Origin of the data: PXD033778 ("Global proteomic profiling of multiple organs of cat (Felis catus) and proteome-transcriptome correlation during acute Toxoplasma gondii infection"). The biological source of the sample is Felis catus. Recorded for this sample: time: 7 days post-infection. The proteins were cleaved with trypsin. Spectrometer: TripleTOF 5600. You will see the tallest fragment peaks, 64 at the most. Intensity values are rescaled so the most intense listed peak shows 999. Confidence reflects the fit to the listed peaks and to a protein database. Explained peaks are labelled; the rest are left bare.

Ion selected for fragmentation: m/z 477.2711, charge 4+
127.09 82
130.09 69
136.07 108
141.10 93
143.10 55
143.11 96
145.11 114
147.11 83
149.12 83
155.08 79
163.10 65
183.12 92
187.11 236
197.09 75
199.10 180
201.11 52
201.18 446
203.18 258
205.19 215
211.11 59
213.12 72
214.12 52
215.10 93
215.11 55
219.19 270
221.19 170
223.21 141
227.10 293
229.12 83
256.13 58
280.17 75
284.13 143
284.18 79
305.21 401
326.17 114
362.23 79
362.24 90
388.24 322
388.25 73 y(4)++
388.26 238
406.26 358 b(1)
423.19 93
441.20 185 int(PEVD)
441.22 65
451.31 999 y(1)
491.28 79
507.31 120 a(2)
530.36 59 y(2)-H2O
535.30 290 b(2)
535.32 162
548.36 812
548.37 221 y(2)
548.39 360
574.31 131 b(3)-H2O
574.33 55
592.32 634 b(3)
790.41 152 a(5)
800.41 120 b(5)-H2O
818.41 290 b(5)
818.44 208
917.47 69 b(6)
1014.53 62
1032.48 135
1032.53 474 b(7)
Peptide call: [iTRAQ8plex]-TEGPEVDVNLPK[iTRAQ8plex], secure
Modifications: an iTRAQ 8-plex tag on the N-terminus and an iTRAQ 8-plex tag on K12 | Molecular formula: C70[13C]14H140N20[15N]2O27 | Calculated mass: 1905.0669 Da | Mass error: -6.1 ppm | Share of listed intensity explained: 36% | Backbone bonds with an ion: 9 of 11 | Protein match: AHNAK nucleoprotein (AHNAK, A0ABI8ARF9) | Taxon: Felis catus | Residues whose order the peaks leave open: P4-E5, N9-L10